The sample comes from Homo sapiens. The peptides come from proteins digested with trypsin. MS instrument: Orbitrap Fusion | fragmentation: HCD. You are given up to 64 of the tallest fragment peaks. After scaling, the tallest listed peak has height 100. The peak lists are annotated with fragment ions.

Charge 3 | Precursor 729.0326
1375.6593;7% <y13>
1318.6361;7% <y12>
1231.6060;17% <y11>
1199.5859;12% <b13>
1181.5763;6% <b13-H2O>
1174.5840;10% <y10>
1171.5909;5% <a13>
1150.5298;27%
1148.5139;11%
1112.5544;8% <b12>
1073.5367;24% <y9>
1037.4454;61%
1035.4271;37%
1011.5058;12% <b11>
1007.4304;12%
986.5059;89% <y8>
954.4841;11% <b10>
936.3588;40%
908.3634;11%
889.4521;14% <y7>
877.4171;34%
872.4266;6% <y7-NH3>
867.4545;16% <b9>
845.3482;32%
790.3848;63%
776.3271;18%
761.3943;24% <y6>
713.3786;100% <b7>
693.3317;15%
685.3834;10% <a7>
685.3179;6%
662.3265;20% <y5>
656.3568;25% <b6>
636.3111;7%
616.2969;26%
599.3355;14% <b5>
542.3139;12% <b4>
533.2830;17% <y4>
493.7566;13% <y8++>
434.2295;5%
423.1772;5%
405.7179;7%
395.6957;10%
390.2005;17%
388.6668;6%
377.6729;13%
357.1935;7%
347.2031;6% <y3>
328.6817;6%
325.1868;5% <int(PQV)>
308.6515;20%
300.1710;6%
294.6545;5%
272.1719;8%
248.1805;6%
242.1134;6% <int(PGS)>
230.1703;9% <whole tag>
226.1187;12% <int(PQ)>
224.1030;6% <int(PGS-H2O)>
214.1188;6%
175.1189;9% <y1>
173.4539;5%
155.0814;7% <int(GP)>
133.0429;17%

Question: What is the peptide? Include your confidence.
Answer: (tmt)-GPSAGGGPGSGTSPQVEWTAR [very strong]
Further peaks fit a co-eluting peptide: (tmt)-C(cam)PEC(cam)C(cam)VIC(cam)SPGSYNPR [z=3] - y2 272.1719, b3 616.2969, y5 636.3111, y6 693.3317, b4 776.3271, y7 790.3848, y8 877.4171, b5 936.3588, b6 1035.4271, y9 1037.4454, b7 1148.5139, y10 1150.5298